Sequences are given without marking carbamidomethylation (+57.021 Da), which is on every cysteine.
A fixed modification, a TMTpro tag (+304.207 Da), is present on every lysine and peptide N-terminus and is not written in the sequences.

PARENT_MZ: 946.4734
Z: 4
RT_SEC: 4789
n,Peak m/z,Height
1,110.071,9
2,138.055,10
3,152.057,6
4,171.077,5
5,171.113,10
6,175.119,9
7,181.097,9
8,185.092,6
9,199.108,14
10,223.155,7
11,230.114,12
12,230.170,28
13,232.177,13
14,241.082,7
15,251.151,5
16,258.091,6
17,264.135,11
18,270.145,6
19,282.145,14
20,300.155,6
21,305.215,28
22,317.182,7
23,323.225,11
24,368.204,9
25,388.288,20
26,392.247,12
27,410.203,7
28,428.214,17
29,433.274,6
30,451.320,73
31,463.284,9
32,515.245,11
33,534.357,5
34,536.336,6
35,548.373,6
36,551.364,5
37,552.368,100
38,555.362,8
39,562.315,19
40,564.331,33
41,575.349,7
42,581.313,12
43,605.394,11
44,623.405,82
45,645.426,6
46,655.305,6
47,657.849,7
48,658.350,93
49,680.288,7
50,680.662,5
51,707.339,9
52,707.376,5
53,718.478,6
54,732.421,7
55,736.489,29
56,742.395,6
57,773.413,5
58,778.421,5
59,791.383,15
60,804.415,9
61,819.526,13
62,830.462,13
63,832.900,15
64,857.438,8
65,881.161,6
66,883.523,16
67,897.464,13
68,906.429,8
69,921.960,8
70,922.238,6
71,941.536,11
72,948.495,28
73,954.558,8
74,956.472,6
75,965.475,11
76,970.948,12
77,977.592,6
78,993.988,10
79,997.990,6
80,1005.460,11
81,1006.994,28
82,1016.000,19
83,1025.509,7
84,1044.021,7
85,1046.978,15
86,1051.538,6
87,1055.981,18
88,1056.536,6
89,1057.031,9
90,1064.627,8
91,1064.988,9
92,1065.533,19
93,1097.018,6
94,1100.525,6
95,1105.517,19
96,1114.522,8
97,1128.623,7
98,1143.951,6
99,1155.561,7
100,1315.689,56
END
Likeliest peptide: SATPATDGRAT(ph)PATEESTVPTTQSSAM(ox)LATK
Assignment confidence: very high, 98%
Mods: phosphorylation on T11 and oxidation on M27 | Mass error: +1.8 ppm | Bonds covered: 19 of 30 | Protein: CaM kinase-like vesicle-associated protein (CAMKV, Q8NCB2) | Position in protein: 425-455
Fragment matches: 451.320: y_1 +K, 552.368: y_2 +T, 623.405: y_3 +A, 736.489: y_4 +L, 883.523: y_5 +M(ox), 954.558: y_6 +A, 1128.623: y_8 +SS, 778.421: y_12(2+), 392.247: b_1 +S, 463.284: b_2 +A, 564.331: b_3 +T, 732.421: b_5 +PA, 948.495: b_7 +TD, 581.313: b_9(2+) +GR, 707.339: b_11(2+) +AT(ph), 791.383: b_13(2+) +PA, 906.429: b_15(2+) +TE, 970.948: b_16(2+) +E, 1064.988: b_18(2+) +ST, 1114.522: b_19(2+) +V, 534.357: y_2-H2O, 605.394: y_3-H2O, 718.478: y_4-H2O, 819.526: y_5-CH4SO, 977.592: y_7-CH4SO, 1064.627: y_8-CH4SO, 1315.689: b_11-H3PO4, 658.350: b_11-H3PO4(2+), 742.395: b_13-H3PO4(2+), 832.900: b_14-H2O(2+), 857.438: b_15-H3PO4(2+), 965.475: b_17-H3PO4(2+), 1005.460: b_17-H2O(2+), 1016.000: b_18-H3PO4(2+), 1055.981: b_18-H2O(2+), 1065.533: b_19-H3PO4(2+), 1105.517: b_19-H2O(2+), 536.336: a_3, 171.113: int. TP-CO, 181.097: int. TP-H2O, 199.108: int. TP, 230.114: int. TQ, 270.145: int. ATP, 282.145: int. PTT-H2O, 300.155: int. PTT, 428.214: int. PTTQ, 515.245: int. PTTQS, 305.215: whole tag

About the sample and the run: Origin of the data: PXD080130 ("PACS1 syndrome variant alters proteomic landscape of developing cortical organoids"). This sample is of Homo sapiens origin. enzyme=trypsin. These are HCD spectra acquired on Orbitrap Fusion Lumos.